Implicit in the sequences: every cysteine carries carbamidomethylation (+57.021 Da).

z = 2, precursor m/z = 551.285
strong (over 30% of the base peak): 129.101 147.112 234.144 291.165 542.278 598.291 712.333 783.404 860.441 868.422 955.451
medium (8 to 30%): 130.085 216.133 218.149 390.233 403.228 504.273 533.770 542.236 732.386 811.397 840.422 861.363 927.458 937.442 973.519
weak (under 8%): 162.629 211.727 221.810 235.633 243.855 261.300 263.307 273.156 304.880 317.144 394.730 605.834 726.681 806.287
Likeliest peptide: [Acetyl]-GNRLDNVGSK (prob. 0.85)
Chemical formula: C44H76N16O17
Calculated mass: 1100.5574 Da
Share of listed intensity explained: 73%
Bonds covered: 6 of 9
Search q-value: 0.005
Neutral mass: 1100.555 Da
Fragment assignments: y_1-H2O (129.101); y_1-NH3 (130.085); y_1 (147.112); y_2-H2O (216.133); y_2 (234.144); y_3-H2O (273.156); y_3 (291.165); y_4 (390.233); y_5 (504.273); precursor-H2O^2 (542.278); b_5 (598.291); b_6 (712.333); y_7 (732.386); a_7 (783.404); b_7 (811.397); a_8 (840.422); b_8 (868.422); a_9 (927.458); b_9-H2O (937.442); b_9 (955.451)

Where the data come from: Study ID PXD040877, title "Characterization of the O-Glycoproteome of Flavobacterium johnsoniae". The biological material was derived from Flavobacterium johnsoniae UW101. Conditions of this sample: strain: UW101; extract: SDS-PAGE gel bands, trypsin digest. Proteins were cut into peptides with trypsin. Spectrometer: Orbitrap Fusion Lumos.